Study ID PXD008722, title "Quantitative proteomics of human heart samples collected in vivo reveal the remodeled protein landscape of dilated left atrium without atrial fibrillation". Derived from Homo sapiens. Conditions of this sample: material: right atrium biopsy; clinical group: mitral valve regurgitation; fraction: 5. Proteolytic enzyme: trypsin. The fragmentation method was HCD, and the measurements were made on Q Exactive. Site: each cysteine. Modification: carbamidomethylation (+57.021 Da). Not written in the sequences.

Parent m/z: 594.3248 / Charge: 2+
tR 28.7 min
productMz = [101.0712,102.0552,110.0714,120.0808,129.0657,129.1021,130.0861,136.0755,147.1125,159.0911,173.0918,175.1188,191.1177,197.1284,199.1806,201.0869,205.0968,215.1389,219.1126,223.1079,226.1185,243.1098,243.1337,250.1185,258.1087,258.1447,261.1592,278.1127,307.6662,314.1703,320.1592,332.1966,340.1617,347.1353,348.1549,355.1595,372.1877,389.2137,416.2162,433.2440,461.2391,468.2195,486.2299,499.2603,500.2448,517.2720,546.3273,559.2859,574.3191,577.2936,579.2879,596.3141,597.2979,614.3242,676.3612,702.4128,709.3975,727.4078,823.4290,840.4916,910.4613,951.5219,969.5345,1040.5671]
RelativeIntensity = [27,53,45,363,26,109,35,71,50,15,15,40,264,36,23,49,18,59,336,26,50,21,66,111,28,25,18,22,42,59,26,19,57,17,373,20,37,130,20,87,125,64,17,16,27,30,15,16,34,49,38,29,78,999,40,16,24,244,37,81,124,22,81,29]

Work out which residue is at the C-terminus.
K = lysine.

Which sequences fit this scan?
1. FAEIIPQNQK, 0.99

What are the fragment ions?
147.1125,y1
389.2137,y3
517.2720,y4
614.3242,y5
307.6662,y5++
727.4078,y6
840.4916,y7
969.5345,y8
1040.5671,y9
219.1126,b2
348.1549,b3
461.2391,b4
574.3191,b5
129.1021,y1-H2O
130.0861,y1-NH3
258.1447,y2-NH3
372.1877,y3-NH3
499.2603,y4-H2O
500.2448,y4-NH3
597.2979,y5-NH3
951.5219,y8-H2O
191.1177,a2
320.1592,a3
433.2440,a4
546.3273,a5
173.0918,int(AE-CO)
201.0869,int(AE)
215.1389,int(EI-CO)
226.1185,int(PQ)
243.1098,int(QN)
243.1337,int(EI)
314.1703,int(AEI)
340.1617,int(PQN)
468.2195,int(PQNQ)
101.0712,immonium Q
102.0552,immonium E
120.0808,immonium F

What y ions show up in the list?
y1, y3, y4, y5, y6, y7, y8 and y9.

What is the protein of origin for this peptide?
ATP synthase peripheral stalk subunit d, mitochondrial (ATP5PD, O75947), residues 16 to 25.